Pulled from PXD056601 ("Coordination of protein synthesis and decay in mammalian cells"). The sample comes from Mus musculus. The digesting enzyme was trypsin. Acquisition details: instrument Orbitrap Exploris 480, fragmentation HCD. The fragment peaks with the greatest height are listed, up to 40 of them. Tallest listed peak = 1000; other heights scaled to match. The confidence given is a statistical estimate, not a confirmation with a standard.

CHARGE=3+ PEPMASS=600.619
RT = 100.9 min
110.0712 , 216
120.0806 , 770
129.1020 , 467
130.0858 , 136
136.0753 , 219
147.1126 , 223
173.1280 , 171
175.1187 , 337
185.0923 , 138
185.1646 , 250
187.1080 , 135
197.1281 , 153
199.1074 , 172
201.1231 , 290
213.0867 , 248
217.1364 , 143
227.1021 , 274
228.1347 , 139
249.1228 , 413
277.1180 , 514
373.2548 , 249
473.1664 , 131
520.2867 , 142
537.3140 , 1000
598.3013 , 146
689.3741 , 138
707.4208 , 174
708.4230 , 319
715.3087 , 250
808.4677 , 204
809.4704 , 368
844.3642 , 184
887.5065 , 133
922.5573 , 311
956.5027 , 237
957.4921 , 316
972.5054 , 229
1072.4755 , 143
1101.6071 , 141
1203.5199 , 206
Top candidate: LSVAPEMDIMDYC(+57.02)KK (0.99)
PTMs: carbamidomethylation on C13
Elemental formula: C77H126N18O25S3
Theoretical neutral mass: 1798.8304 Da
Share of listed intensity explained: 23%
Bond coverage: 7 of 14
Species: Mus musculus
Precursor neutral mass: 1798.835 Da
Stretches of unproven order: L1-S2, V3-A4, P5-E6, D8-I9, M10-D11, Y12-K14
Peak identities: 147.11: y1 +K; 598.30: y4 +YC(+57.02)K; 844.36: y6 +MD; 1072.48: y8 +DI; 1203.52: y9 +M; 715.31: y11 2+ +PE; 201.12: b2 +LS; 129.10: y1-H2O; 130.09: y1-NH3; 173.13: a2; 136.08: Imm-Y